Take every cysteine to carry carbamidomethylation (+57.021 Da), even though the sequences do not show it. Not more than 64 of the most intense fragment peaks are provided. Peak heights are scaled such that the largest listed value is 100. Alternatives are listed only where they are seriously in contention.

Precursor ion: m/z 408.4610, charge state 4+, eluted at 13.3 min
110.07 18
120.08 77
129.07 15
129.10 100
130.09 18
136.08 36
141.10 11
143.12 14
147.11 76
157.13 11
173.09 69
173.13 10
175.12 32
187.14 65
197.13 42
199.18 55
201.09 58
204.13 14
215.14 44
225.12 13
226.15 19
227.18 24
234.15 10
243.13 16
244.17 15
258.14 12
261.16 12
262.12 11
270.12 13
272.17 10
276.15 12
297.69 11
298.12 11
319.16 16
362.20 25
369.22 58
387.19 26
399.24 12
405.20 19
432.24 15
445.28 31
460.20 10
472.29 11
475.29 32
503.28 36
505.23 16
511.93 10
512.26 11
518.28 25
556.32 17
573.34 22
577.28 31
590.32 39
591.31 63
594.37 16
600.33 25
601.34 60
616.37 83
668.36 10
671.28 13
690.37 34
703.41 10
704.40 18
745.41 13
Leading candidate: PADFDKEAYPKPPR
Reliability: 90%
Chemical formula: C75H111N19O22 | Calculated monoisotopic mass: 1629.8151 Da | Mass error: -0.1 ppm | Share of listed intensity explained: 15% | Cleavages seen: 5 of 13 | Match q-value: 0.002 | From protein: NADH dehydrogenase [ubiquinone] 1 beta subcomplex subunit 10 (NDUFB10, A0A2U9CSA9) | Protein positions: 2-15 | Observed mass: 1629.815 Da | Order not shown by the fragments: A2-Y9, P10-K11
Fragment assignments:
175.12: y1
272.17: y2
369.22: y3
594.37: y5
297.69: y5^2
511.93: y13^3
141.10: a2
120.08: F immonium
136.08: Y immonium
512.26: y13^3 M+1

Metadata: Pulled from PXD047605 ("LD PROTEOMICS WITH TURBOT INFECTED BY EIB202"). The sample was prepared from Scophthalmus maximus. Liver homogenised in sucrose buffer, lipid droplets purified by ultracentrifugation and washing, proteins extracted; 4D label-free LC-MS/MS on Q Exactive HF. Sample conditions: material: liver lipid droplets; time: 48 hours post-injection; treatment: PBS injection (control). Digestion protease: trypsin. Data were collected with HCD fragmentation on Q Exactive HF.